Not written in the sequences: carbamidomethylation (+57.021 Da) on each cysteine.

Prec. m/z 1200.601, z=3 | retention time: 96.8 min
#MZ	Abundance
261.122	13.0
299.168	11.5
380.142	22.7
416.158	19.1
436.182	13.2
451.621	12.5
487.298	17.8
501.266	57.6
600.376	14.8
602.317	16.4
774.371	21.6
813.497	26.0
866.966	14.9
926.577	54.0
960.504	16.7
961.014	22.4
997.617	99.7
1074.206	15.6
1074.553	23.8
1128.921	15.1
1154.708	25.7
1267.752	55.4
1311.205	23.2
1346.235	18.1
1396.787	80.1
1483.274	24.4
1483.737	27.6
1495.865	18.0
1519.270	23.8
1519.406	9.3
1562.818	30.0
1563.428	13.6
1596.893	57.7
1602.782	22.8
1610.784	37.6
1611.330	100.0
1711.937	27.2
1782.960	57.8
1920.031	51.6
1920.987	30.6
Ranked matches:
#1 TDYPSACNAMETLLLHADTVENGVALNVLQALR [good, 90%]
Modifications: only the fixed ones
Theoretical neutral mass: 3598.7760 Da
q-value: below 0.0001
Protein: Delta-1-pyrroline-5-carboxylate synthase (P5CS, B7GBH2)
Residues: 561-593
Explained peaks: YP internal (261.122), b3 (380.142), PSAC internal (416.158), y4 (487.298), y5 (600.376), y7 (813.497), y8 (926.577), y18++ (960.504), y18++ iso1 (961.014), y9 (997.617), y12 (1267.752), y25++ (1346.235), y13 (1396.787), y27++ (1483.274), y14 (1495.865), y15 (1596.893), y16 (1711.937), y17 (1782.960), y18 (1920.031)

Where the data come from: Organism(s): Phaeodactylum tricornutum. Cells grown in Mf medium, then 3 days iron-deficient ± 1 µM Ga(III)-DFCH; sonication with digitonin, acetone precipitation, trypsin digestion, ZipTip desalting; nanoLC C18 50 cm, 2 h gradient, Q Exactive Plus, HCD Top20 DDA. The digest was prepared with trypsin. The mass spectrometer used for acquisition was Q Exactive Plus.